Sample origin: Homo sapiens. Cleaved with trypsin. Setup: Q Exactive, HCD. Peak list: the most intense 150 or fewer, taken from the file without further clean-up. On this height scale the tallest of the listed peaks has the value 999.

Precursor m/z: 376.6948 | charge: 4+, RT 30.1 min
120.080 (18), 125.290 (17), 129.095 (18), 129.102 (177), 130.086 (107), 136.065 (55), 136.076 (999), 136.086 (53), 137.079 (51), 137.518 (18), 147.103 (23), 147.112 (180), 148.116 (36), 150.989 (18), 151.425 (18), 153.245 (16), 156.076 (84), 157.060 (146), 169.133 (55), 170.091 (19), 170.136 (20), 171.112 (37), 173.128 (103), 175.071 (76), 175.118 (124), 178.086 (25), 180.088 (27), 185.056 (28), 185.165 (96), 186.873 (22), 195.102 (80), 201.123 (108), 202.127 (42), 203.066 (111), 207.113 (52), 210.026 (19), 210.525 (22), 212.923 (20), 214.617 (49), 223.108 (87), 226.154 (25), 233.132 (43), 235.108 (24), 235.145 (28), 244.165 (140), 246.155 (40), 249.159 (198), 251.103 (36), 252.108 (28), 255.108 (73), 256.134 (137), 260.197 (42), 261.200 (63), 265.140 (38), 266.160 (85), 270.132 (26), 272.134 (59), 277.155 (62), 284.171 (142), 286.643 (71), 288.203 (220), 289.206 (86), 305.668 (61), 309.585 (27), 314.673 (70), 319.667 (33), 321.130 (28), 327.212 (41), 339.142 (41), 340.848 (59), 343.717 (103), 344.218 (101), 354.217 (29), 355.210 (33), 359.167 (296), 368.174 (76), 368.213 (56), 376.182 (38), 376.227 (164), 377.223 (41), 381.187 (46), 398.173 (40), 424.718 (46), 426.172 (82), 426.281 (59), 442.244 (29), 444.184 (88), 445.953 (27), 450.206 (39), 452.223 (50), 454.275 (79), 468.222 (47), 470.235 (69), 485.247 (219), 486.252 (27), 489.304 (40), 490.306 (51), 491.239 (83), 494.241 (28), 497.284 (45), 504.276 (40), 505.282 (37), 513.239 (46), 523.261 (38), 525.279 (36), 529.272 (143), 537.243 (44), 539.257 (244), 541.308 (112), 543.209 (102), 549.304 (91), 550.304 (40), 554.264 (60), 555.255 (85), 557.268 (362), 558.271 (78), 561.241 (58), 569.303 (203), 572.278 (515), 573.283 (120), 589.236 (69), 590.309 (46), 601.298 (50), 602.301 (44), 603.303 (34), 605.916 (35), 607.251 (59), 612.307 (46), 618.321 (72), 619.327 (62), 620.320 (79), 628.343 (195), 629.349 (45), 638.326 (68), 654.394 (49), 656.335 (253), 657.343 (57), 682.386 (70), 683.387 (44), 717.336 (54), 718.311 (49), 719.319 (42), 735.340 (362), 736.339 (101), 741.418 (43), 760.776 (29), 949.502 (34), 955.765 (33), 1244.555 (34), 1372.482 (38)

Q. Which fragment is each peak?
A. 147.112 = y(1), 284.171 = y(2), 485.247 = y(4), 572.278 = y(5), 286.643 = y(5)(2+), 735.340 = y(6), 368.174 = y(6)(2+), 424.718 = y(7)(2+), 203.066 = b(2), 359.167 = b(3), 180.088 = b(3)(2+), 557.268 = b(5), 656.335 = b(6), 129.102 = y(1)-H2O, 130.086 = y(1)-NH3, 266.160 = y(2)-H2O, 381.187 = y(3)-NH3, 468.222 = y(4)-NH3, 554.264 = y(5)-H2O, 555.255 = y(5)-NH3, 717.336 = y(6)-H2O, 718.311 = y(6)-NH3, 185.056 = b(2)-H2O, 539.257 = b(5)-H2O, 270.132 = b(5)-H2O(2+), 638.326 = b(6)-H2O, 319.667 = b(6)-H2O(2+), 175.071 = a(2), 529.272 = a(5), 628.343 = a(6), 173.128 = int(TV-CO), 201.123 = int(TV), 223.108 = int(YS-CO), 249.159 = int(IY-CO), 251.103 = int(YS), 252.108 = int(NH), 272.134 = int(DR), 277.155 = int(IY), 321.130 = int(SNH-H2O), 339.142 = int(SNH), 355.210 = int(RPT), 426.172 = int(SSNH), 454.275 = int(RPTV), 470.235 = int(DRPT), 136.076 = immonium Y, 137.079 = immonium Y M+1, 148.116 = y(1) M+1, 486.252 = y(4) M+1, 558.271 = b(5) M+1, 573.283 = y(5) M+1, 629.349 = a(6) M+1, 657.343 = b(6) M+1, 719.319 = y(6)-NH3 M+1, 736.339 = y(6) M+1

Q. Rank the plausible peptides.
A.
1) SDRPTVIYSSNHK | confident

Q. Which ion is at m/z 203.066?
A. You are looking at b(2) at m/z 203.066, which corresponds to the first 2 residues (SD), charge 1+.

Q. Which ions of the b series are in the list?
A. b2, b3, b5 and b6.

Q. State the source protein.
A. DNA damage-binding protein 1 (DDB1, Q16531), residues 653 to 665.

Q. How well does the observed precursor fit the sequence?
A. The theoretical m/z is 376.6942, which gives an error of +1.6 ppm.